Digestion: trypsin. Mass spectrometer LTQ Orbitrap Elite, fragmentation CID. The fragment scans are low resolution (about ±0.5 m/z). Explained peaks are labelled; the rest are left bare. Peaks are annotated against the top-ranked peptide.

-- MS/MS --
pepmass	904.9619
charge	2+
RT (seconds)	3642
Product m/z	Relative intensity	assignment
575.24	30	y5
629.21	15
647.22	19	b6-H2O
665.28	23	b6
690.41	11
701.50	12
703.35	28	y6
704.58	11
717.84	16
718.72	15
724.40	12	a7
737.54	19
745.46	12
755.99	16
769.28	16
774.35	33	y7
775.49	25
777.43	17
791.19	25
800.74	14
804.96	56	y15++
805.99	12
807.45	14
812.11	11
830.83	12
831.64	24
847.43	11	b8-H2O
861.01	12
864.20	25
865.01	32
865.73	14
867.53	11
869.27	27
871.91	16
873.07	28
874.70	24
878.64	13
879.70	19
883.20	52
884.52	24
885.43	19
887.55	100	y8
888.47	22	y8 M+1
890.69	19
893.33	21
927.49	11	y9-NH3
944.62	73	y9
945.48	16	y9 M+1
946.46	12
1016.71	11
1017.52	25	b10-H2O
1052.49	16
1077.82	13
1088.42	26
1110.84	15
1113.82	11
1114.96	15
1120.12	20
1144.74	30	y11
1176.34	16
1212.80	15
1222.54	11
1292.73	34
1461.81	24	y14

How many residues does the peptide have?
The peptide is 17 residues long.

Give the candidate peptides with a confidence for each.
1. SIM[+15.9949]GIM[+15.9949]SLGLAQGEELK | 99%

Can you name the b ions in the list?
b6.

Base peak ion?
It is y8 at m/z 887.55: the last 8 residues (LAQGEELK), charge 1+.

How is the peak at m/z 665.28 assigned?
m/z 665.28 is assigned as b6, that is, the first 6 residues (SIMGIM), charge 1+.